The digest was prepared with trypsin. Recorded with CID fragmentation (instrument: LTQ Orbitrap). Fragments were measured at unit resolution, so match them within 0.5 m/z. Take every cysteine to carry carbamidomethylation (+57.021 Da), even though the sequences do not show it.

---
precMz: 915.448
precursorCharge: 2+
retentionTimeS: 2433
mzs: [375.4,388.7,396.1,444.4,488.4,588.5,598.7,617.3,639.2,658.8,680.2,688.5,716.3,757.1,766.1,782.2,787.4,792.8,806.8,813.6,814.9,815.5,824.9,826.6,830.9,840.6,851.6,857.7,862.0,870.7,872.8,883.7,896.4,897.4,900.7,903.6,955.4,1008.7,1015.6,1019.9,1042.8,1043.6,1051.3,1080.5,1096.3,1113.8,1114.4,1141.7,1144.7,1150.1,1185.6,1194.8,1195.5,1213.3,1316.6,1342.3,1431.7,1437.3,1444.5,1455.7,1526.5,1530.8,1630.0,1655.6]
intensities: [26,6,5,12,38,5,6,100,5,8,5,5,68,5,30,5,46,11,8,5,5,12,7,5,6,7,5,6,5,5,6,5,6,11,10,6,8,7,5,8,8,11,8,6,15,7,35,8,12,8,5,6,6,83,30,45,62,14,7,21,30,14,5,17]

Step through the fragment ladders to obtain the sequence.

Precursor: m/z 915.448; charge: 2+; neutral mass: 1828.881 Da.

y series from the C-terminal end, starting value H2O + H+ (19.018):
y(n) 375.4: +356.4 = a gap (residues unknown)
y(n) 488.4: +113.0 = L/I
y(n) 617.3: +128.9 = E
y(n) 716.3: +99.0 = V
y(n) 787.4: +71.1 = A
y(n) 900.7: +113.3 = L/I
y(n) 1015.6: +114.9 = D
y(n) 1144.7: +129.1 = E
y(n) 1316.6: +171.9 = a gap, perhaps A + T, or D + G
y(n) 1431.7: +115.1 = D
y(n) 1530.8: +99.1 = V
The last y ion falls 299.1 short of MH+, which corresponds to a gap, perhaps L/I + W

b series | from N-terminus | start H+ (1.007):
b(n) 815.5: +814.5 = a gap (residues unknown)
b(n) 1043.6: +228.1 = a gap, perhaps D + L/I, or E + V, or M + P, or N + N
b(n) 1114.4: +70.8 = A
b(n) 1213.3: +98.9 = V
b(n) 1342.3: +129.0 = E
b(n) 1455.7: +113.4 = L/I
b(n) 1526.5: +70.8 = A
b(n) 1655.6: +129.1 = E
Delta (MH+ - H2O - last b): 156.3 = R

Result: [gap 299.1]VD[gap 171.9]EDLAVELAER, incomplete where a mass is shown. I and L are not distinguished.

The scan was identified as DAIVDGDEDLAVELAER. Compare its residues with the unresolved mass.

- DAI: calculated 299.148, observed 299.1
- GD: calculated 172.048, observed 171.9
The peptide's calculated mass is 1828.869 Da.

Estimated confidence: 0.99
Fragment ions: 375.4 = y3 +AER | 488.4 = y4 +L | 617.3 = y5 +E | 716.3 = y6 +V | 787.4 = y7 +A | 900.7 = y8 +L | 1015.6 = y9 +D | 1144.7 = y10 +E | 1316.6 = y12 +GD | 658.8 = y12++ | 1431.7 = y13 +D | 1530.8 = y14 +V | 766.1 = y14++ | 815.5 = b8 | 1043.6 = b10 +DL | 1114.4 = b11 +A | 1213.3 = b12 +V | 1342.3 = b13 +E | 1455.7 = b14 +L | 1526.5 = b15 +A | 1655.6 = b16 +E | 1096.3 = b11-H2O | 1195.5 = b12-H2O | 1185.6 = a12